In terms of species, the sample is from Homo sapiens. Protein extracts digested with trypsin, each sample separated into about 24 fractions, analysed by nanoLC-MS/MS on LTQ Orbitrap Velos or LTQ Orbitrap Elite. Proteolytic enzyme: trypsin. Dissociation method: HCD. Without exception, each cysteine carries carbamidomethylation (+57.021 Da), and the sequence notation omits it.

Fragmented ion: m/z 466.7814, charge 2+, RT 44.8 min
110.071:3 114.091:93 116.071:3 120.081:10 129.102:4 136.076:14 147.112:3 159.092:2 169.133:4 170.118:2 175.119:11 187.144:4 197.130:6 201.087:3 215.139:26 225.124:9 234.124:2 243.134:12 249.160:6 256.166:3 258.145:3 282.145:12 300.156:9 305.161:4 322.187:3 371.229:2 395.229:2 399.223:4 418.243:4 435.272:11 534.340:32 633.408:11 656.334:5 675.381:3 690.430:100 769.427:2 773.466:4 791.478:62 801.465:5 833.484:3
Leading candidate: [Acetyl]-VTGVVLFR (99%)
PTMs: acetylation on the N-terminus; Precursor error: -0.9 ppm; Matched intensity: 85%; Bond coverage: 7 of 7; From protein: Extracellular superoxide dismutase [Cu-Zn] (SOD3, P08294); Position in protein: 78-85; Order not shown by the fragments: none
Matched peaks: a1 = 114.091; Imm-F = 120.081; y1 = 175.119; a2 = 215.139; b2-H2O = 225.124; b2 = 243.134; internal GVV = 256.166; internal TGV = 258.145; b3-H2O = 282.145; b3 = 300.156; y2-NH3 = 305.161; y2 = 322.187; a4 = 371.229; b4 = 399.223; y3-NH3 = 418.243; y3 = 435.272; y4 = 534.340; y5 = 633.408; y6 = 690.430; y7-H2O = 773.466; y7 = 791.478